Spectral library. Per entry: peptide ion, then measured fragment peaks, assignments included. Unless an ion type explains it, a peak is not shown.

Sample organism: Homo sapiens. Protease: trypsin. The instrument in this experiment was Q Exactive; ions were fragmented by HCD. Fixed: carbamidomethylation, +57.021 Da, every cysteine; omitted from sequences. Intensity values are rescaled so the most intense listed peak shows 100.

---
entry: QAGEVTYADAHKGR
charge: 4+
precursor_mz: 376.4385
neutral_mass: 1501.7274
mzs: [110.072, 136.076, 175.119, 232.140, 249.151, 284.668, 342.183, 360.235, 368.156, 369.142, 386.166, 459.233, 467.225, 485.236, 497.293, 509.757, 683.358, 754.392]
intensities: [14, 100, 13, 14, 14, 24, 22, 20, 23, 9, 24, 76, 9, 11, 16, 18, 19, 15]
assignment: ["immonium H", "immonium Y", "y1", "y2", "y4^2", "y5^2", "y6^2", "y3", "b4-18", "b4-17", "b4", "y8^2", "b5-18", "b5", "y4", "y9^2", "y6", "y7"]
Certainty: confident

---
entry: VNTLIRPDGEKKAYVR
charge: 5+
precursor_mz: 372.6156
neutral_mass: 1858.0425
mzs: [136.075, 175.119, 318.694, 382.743, 440.245, 475.775, 477.940, 482.273, 508.288, 515.635, 549.319, 581.813, 636.383]
intensities: [7, 11, 8, 19, 18, 17, 100, 7, 36, 59, 16, 9, 17]
assignment: ["immonium Y", "y1", "y5^2", "y6^2", "y11^3", "y8^2", "y12^3", "int IRPD", "y4", "y13^3", "y14^3", "y10^2", "y5"]
Certainty: confident

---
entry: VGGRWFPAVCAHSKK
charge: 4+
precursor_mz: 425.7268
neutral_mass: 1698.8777
mzs: [120.081, 129.102, 130.086, 133.043, 141.102, 147.113, 157.097, 169.097, 216.134, 268.165, 333.179, 353.192, 362.239, 365.686, 369.134, 370.220, 415.220, 436.230, 450.740, 457.230, 490.259, 499.262, 515.268, 515.605, 534.277, 556.301, 570.335, 675.374, 703.365, 712.353, 730.364, 829.433, 843.460, 871.456, 900.471]
intensities: [34, 40, 15, 11, 20, 22, 7, 32, 8, 8, 21, 7, 14, 21, 7, 9, 21, 8, 21, 7, 9, 72, 8, 10, 100, 10, 29, 14, 26, 10, 81, 46, 7, 22, 25]
assignment: ["immonium F", "a2", "y1-17", "immonium C(cam)", "int PA-28", "y1", "b2", "int PA", "int SK", "int PAV", "y9^3", "b4-17", "y3", "y6^2", "int CAH", "b4", "y7^2", "b8^2", "y8^2", "int GGRW", "y9-18^2", "y9^2", "y13^3", "y13^3+i", "y14^3", "b5", "y5", "a6", "b6", "y6-18", "y6", "y7", "a8", "b8", "y8"]
Certainty: confident